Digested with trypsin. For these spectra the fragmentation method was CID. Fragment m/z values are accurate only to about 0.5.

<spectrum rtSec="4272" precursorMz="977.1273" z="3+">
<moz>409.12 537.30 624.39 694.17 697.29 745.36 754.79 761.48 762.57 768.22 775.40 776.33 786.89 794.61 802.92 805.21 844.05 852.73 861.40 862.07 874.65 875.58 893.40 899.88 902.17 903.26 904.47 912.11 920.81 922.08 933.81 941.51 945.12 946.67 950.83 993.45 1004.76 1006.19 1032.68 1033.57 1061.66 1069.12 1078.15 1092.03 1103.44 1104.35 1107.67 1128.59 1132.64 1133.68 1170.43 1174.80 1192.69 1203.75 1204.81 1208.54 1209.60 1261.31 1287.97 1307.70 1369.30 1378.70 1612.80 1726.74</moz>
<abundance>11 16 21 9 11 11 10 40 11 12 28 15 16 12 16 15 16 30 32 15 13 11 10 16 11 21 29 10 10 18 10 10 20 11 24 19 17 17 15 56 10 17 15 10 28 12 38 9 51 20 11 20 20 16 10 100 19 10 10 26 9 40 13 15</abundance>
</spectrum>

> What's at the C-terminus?
Arginine, symbol R.

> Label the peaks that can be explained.
409.12 y3 +FSR, 537.30 y4 +Q, 624.39 y5 +S, 775.40 y6 +C[+47.9847], 993.45 y8 +AF, 1107.67 y9 +N, 1208.54 y10 +T, 1307.70 y11 +V, 1378.70 y12 +A, 1612.80 y14 +SF, 1726.74 y15 +N, 904.47 b8, 1033.57 b9 +E, 1132.64 b10 +V, 1203.75 b11 +A, 861.40 b16++, 912.11 b17++ +T, 1078.15 b20++ +NAF, 1261.31 b23++ +C[+47.9847]SQ, 802.92 b15-H2O++, 852.73 b16-H2O++, 1069.12 b20-H2O++, 1369.30 b25-H2O++, 899.88 y16++ or y24-H2O+++, 1004.76 b19++ or y18-H2O++, 1133.68 b10 isotope, 1204.81 b11 isotope, 1209.60 y10 isotope

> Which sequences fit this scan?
{"LTPHIDNLEVANSFAVTNAFC[+47.9847]SQFSR": "90%"}

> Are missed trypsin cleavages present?
The peptide contains none.

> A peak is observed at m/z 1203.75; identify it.
m/z 1203.75, ion b11, the first 11 residues (LTPHIDNLEVA), charge 1+.

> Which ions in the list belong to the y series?
y3, y4, y5, y6, y8, y9, y10, y11, y12, y14 and y15.

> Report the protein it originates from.
Glutamate receptor 2 (Gria2, P23819, Mus musculus), residues 58 to 83; number of other genes with the same peptide: 1.